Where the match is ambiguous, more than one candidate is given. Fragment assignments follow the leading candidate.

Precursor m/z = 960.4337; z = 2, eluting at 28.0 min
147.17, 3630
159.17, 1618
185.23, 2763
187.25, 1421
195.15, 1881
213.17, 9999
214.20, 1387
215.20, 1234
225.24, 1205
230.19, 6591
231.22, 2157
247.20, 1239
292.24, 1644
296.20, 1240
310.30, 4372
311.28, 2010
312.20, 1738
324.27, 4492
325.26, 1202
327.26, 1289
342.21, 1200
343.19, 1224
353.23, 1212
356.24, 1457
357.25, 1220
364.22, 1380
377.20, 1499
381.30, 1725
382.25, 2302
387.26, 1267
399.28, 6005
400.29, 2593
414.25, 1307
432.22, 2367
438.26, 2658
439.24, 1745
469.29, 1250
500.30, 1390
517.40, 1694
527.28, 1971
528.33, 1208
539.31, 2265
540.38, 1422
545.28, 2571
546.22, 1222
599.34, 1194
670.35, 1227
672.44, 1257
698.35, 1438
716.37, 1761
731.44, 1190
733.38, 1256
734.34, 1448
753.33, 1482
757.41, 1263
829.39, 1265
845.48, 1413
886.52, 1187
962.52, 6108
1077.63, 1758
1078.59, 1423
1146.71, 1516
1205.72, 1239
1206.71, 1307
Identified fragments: {"147.17": "y1", "213.17": "b2-17", "230.19": "b2", "292.24": "y2-18", "310.30": "y2", "364.22": "y3-17", "377.20": "b3", "381.30": "y3", "438.26": "y4", "539.31": "y5", "670.35": "y6", "698.35": "b6-18", "716.37": "b6", "757.41": "y7"}
Proposed sequence: TQFDSHQFTASMTGAYK [0.99]
Modified residues: none
Calculated monoisotopic mass: 1918.8520 Da
Mass error: +0.5 ppm
Share of listed intensity explained: 32%
Bond coverage: 10 of 16
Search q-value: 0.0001
Source protein: Transmembrane emp24 domain-containing protein 7 (102655603, A0A7M7GR04)
Observed mass: 1918.853 Da
Order not shown by the fragments: T1-Q2, D4-H6, Q7-A10

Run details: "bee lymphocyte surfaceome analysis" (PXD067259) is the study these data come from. The specimen is from Apis mellifera. Recorded for this sample: material: hemocytes; extract: cell-surface tryptic shaving peptides. Proteins were cut into peptides with trypsin. Instrument: Orbitrap Exploris 240, HCD. Fragment masses are of low resolution, good to about 0.5 m/z.